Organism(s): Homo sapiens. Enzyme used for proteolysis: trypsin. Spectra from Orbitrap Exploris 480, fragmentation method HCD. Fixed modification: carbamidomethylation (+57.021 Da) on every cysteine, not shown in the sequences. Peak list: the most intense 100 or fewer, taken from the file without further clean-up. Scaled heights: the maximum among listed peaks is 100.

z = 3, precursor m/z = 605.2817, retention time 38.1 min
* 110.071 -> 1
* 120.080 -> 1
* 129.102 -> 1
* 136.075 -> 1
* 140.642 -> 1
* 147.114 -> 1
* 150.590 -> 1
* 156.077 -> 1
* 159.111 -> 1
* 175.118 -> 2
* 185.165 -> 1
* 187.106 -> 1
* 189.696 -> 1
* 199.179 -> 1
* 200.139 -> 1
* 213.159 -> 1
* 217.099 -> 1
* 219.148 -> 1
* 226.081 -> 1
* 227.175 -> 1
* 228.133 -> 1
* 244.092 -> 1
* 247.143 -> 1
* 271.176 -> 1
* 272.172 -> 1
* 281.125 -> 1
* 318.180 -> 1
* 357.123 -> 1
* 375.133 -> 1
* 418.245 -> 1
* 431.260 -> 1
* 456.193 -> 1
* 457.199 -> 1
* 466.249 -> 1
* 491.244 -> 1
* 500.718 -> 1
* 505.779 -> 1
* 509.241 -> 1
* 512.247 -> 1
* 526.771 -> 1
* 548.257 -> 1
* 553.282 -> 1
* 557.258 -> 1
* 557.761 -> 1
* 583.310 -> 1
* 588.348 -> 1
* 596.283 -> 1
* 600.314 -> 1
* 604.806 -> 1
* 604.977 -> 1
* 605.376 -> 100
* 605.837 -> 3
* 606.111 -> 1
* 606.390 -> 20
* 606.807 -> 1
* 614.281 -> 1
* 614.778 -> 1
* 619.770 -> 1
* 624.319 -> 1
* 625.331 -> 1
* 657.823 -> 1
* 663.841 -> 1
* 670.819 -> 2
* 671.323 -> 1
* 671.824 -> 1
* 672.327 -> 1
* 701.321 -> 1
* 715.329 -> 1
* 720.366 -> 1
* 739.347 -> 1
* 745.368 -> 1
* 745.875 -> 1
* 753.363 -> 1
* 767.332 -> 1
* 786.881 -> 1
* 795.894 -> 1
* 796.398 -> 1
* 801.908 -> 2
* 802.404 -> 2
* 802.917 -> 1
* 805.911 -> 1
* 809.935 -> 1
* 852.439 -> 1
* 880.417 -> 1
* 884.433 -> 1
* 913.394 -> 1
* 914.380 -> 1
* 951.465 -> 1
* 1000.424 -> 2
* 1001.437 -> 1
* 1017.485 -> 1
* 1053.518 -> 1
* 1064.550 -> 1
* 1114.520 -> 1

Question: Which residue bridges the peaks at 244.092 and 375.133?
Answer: The residue matching the gap of 131.041 is methionine (M), residue mass 131.040.

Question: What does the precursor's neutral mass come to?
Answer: 1812.823 Da, from (m/z − 1.00728) × 3.

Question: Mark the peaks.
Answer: 175.118 y1; 272.172 y2; 466.249 y4; 553.282 y5; 624.319 y6; 753.363 y7; 913.394 y8; 1000.424 y9; 500.718 y9 2+; 557.258 y10 2+; 614.281 y11 2+; 670.819 y12 2+; 720.366 y13 2+; 244.092 b2; 375.133 b3; 701.321 b6; 548.257 y10-H2O 2+; 226.081 b2-H2O; 357.123 b3-H2O; 456.193 b4-H2O; 110.071 immonium H; 614.778 y11 2+ M+1; 671.323 y12 2+ M+1; 671.824 y12 2+ M+2; 672.327 y12 2+ M+3

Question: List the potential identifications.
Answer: ENMVLNLSCEASGHPR, secure, 99%

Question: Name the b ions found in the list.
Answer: b2, b3 and b6.

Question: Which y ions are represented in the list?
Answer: y1, y2, y4, y5, y6, y7, y8, y9, y10, y11, y12 and y13.